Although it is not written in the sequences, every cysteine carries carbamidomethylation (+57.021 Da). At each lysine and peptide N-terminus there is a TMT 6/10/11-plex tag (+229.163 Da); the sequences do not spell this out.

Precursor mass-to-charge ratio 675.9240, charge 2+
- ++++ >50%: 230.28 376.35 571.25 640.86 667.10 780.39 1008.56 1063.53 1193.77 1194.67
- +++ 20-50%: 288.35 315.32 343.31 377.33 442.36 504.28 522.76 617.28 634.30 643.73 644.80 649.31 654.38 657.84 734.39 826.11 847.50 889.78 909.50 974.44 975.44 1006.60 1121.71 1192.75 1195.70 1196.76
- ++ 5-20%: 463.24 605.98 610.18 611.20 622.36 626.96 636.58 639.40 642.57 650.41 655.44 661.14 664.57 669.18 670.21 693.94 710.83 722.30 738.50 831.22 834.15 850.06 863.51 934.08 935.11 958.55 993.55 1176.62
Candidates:
  IVEYLQK, probability 0.99
PTMs: only the fixed ones; Formula: C58[13C]8H109N11[15N]2O16; Calculated monoisotopic mass: 1349.8324 Da; Precursor error: +0.8 ppm; Share of listed intensity explained: 34%; Bond coverage: 6 of 6; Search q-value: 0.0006; Species: Paratrimastix pyriformis; Measured neutral mass: 1349.833 Da; Order taken from the database: none
Peaks accounted for:
mz,ion
315.32,a1
343.31,b1
376.35,y1
442.36,b2
504.28,y2
571.25,b3
617.28,y3
667.10,precursor-H2O++
734.39,b4
780.39,y4
847.50,b5
909.50,y5
958.55,b6-NH3
975.44,b6
1008.56,y6

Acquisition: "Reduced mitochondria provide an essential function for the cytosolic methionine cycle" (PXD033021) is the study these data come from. Sample source (organism): Paratrimastix pyriformis. Conditions of this sample: material: cells; tmt channels: differential centrifugation subcellular fractions (LOPIT). Peptides were produced with trypsin as the protease. Fragmentation: CID; instrument: Orbitrap Fusion. Fragment m/z values are accurate only to about 0.5.